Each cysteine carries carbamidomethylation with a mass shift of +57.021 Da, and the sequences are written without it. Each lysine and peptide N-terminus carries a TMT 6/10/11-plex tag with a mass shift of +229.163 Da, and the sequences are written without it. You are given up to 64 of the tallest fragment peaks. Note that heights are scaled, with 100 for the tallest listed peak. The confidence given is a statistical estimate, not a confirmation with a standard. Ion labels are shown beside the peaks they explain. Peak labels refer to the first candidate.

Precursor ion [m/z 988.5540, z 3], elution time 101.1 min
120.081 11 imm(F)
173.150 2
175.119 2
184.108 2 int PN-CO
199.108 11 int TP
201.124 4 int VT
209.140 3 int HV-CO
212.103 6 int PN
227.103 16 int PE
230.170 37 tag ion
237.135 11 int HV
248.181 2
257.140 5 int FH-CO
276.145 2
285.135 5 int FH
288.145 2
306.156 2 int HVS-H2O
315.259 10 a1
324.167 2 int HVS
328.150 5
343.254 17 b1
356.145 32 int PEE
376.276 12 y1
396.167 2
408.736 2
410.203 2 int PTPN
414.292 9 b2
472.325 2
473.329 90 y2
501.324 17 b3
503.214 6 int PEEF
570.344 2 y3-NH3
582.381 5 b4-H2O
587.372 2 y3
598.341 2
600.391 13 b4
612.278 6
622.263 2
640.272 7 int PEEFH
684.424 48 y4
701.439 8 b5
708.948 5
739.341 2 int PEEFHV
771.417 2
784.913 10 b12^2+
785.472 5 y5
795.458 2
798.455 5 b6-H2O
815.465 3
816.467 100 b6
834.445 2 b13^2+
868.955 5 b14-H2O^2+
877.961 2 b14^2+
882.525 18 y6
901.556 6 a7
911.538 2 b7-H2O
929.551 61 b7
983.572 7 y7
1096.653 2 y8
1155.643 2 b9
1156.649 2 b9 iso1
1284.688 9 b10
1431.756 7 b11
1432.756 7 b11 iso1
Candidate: IASVTDIPEEFHVSLLTPTPNPK [very high]
Elemental formula: C130[13C]8H221N29[15N]2O40; Cleavages seen: 21 of 22; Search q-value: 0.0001; Source protein: Aldehyde oxidase 3 (Aox3, G3X982); Protein positions: 1234-1256; Taxon: Mus musculus; Measured neutral mass: 2962.640 Da; Order taken from the database: P8-E9

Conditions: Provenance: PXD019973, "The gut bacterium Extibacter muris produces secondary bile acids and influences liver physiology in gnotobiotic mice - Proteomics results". Taxon: Mus musculus. Recorded for this sample: material: liver. Proteins were cut into peptides with trypsin. The measurements were made on Q Exactive HF.